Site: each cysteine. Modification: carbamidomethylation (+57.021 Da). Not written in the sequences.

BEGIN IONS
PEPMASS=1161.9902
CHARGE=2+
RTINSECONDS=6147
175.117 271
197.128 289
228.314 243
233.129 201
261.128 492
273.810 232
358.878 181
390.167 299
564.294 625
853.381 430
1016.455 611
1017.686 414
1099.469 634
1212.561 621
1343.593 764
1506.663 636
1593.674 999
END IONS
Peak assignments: 175.117 (y1), 197.128 (b2-CH4SO), 233.129 (a2), 261.128 (b2), 390.167 (b3), 564.294 (y4), 853.381 (y7), 1016.455 (y8)
Proposed peptide: M[Oxidation]LEFESYM[Oxidation]LMYSSDNQFR
ID confidence: uncertain
Competing matches: M[Oxidation]LEFESYMLM[Oxidation]YSSDNQFR (outside chance)

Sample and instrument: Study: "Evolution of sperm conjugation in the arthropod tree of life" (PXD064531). Sample details: organism: Lepyronia quadrangularis; material: spermatostyles (pooled from several males); extract: SDS-PAGE gel slice, in-gel tryptic digest; fraction: gel slice 4. The proteins had been digested by trypsin. Data acquired on Orbitrap Fusion Lumos.